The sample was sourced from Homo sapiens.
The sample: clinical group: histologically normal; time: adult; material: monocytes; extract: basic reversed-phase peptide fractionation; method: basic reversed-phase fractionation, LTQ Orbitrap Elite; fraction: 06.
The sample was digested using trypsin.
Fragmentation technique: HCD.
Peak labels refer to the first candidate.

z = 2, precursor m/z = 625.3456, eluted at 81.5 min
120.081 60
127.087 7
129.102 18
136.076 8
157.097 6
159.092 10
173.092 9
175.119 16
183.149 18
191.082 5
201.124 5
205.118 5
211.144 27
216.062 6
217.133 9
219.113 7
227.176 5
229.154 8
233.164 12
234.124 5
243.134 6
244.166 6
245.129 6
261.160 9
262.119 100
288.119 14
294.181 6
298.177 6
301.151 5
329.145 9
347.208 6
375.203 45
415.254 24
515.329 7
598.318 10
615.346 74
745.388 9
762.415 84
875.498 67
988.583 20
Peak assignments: 175.12 y1, 615.35 y5, 762.42 y6, 875.50 y7, 988.58 y8, 262.12 b2, 375.20 b3, 598.32 y5-NH3, 745.39 y6-NH3, 234.12 a2, 347.21 a3, 217.13 int(FP-CO), 227.18 int(LL), 233.16 int(FL-CO), 243.13 int(IE), 245.13 int(FP), 261.16 int(FL), 120.08 imm(F)
Assignment: [Carbamyl]-AFLLFPTIER 90%
Modifications: carbamylation on the N-terminus
Chemical formula: C60H92N14O15
Intensity explained: 72%
Backbone bonds with an ion: 5 of 9
From protein: Lipid droplet-associated hydrolase (LDAH, Q9H6V9)
Residues: 160-169
Protein's organism: Homo sapiens
Measured neutral mass: 1248.677 Da